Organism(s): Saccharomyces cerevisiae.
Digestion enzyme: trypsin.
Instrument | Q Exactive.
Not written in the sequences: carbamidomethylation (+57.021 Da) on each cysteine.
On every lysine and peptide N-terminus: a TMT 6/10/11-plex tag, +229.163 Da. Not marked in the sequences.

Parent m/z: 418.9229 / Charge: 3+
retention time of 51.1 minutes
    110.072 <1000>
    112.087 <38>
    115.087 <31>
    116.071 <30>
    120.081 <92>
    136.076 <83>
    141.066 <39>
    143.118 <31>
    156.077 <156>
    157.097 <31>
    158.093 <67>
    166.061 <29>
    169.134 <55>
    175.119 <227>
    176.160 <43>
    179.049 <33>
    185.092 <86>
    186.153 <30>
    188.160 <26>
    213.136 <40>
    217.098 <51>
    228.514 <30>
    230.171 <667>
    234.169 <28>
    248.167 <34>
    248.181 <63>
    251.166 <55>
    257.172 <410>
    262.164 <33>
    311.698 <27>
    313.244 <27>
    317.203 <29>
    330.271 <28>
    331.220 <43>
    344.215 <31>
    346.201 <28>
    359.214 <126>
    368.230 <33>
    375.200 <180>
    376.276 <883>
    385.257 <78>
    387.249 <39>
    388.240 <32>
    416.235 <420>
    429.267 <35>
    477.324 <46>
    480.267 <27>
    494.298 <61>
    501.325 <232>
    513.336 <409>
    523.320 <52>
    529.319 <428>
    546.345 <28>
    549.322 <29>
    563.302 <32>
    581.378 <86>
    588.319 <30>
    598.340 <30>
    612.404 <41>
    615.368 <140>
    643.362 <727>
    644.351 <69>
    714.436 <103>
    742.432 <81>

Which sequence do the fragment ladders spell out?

Precursor: m/z 418.9229; charge: 3+; neutral mass: 1253.747 Da.

y series from the C-terminal end, starting value H2O + H+ (19.018):
y1 376.276: +357.258 = K(+229.16)
y2 513.336: +137.060 = H
y3 612.404: +99.068 = V
Last y ion to whole peptide (MH+): 642.35 = a gap (residues unknown)

b ladder, starting at 1.007 for a proton, read from the N-terminus:
b1 359.214: +358.207 = E with the terminal +229.16
b2 416.235: +57.021 = G
b3 529.319: +113.084 = L/I
b4 643.362: +114.043 = N
b5 742.432: +99.070 = V
Mass difference, last b ion to MH+ minus H2O: 494.31 = maybe H + K(+229.16); order not shown

The matching sequence is EGINVHK, which has a calculated mass of 1253.750 Da. Caveat: nothing in these steps tells L from I.

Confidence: 0.99
Labelled peaks: imm(H) = 110.072; y1 = 376.276; b4 = 643.362; whole tag = 230.171; b3 = 529.319; b2 = 416.235; y2 2+ = 257.172; y2 = 513.336; a3 = 501.325; a4 = 615.368; b1 = 359.214; a5 = 714.436; b5 = 742.432; a1 = 331.220; y3 = 612.404; a2 = 388.240